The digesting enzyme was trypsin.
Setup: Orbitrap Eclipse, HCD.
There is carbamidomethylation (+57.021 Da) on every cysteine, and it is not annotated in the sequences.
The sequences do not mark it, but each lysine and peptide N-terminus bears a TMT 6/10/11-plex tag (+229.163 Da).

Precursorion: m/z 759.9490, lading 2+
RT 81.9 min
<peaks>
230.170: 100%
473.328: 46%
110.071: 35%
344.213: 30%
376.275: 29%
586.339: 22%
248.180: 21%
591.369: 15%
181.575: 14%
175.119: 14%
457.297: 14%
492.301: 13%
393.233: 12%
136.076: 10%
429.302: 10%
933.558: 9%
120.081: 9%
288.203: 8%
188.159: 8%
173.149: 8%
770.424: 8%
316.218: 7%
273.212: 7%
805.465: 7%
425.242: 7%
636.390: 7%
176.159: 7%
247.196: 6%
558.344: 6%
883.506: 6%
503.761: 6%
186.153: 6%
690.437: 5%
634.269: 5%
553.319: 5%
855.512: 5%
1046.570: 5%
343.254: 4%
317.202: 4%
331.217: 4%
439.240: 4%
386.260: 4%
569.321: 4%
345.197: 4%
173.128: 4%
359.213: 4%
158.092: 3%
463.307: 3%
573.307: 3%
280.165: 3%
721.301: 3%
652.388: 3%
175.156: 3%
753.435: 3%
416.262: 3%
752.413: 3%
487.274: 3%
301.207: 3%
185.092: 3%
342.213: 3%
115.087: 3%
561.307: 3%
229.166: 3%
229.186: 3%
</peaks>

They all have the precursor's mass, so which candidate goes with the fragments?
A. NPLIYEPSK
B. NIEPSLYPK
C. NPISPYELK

B, sequence NIEPSLYPK.

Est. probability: 99%
Peak assignments:
136.076 → imm(Y)
230.170 → intact tag
316.218 → a1
344.213 → b1
376.275 → y1
429.302 → a2
457.297 → b2
473.328 → y2
558.344 → a3
586.339 → b3
636.390 → y3
752.413 → b5-H2O
770.424 → b5
855.512 → a6
883.506 → b6
933.558 → y6
1046.570 → b7